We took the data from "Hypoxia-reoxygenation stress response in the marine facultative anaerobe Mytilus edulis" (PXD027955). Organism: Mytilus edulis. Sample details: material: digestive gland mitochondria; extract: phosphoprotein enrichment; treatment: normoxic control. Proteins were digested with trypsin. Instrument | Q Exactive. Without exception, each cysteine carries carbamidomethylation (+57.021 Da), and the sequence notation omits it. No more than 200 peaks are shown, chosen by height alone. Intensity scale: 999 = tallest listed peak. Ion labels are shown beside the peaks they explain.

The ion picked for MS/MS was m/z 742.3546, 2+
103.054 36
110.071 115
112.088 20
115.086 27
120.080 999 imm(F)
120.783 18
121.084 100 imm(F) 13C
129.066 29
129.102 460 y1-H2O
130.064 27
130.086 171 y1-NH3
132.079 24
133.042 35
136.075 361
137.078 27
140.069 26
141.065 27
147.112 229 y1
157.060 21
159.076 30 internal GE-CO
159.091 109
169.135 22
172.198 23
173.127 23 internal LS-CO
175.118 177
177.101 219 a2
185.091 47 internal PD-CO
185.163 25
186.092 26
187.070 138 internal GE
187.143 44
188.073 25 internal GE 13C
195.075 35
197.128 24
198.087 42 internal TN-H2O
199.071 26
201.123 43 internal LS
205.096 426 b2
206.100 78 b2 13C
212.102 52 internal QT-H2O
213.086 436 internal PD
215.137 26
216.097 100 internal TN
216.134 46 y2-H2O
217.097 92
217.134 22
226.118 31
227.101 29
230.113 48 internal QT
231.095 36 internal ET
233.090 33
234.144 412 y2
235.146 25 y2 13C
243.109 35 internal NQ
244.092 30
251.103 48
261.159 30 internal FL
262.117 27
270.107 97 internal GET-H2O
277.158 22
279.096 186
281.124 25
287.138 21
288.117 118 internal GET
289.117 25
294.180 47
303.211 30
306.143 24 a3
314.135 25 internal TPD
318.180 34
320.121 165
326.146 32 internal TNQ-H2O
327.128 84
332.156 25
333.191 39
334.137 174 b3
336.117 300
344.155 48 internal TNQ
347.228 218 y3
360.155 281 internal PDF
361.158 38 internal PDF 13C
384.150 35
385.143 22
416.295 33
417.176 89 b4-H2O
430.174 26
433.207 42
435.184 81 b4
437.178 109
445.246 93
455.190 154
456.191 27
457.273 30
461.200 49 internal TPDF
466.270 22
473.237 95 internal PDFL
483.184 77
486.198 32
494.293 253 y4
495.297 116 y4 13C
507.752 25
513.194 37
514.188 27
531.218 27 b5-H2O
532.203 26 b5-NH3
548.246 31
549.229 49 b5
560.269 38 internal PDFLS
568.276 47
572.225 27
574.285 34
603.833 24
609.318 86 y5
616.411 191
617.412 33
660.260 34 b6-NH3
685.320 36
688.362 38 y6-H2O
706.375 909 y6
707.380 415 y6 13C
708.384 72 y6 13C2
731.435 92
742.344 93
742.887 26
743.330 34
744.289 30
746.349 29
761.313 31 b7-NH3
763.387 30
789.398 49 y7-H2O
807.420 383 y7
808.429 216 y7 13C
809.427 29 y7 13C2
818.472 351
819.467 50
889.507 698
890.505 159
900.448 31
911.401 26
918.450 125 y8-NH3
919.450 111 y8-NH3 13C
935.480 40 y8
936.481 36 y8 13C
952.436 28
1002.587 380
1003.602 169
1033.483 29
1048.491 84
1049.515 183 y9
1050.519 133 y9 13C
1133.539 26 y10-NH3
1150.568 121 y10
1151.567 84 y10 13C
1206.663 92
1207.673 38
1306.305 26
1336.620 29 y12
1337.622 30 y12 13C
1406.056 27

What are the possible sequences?
FGETNQTPDFLSK
ID confidence: 0.99

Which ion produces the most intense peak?
Ion imm(F) is the peak at m/z 120.080: the immonium ion of phenylalanine.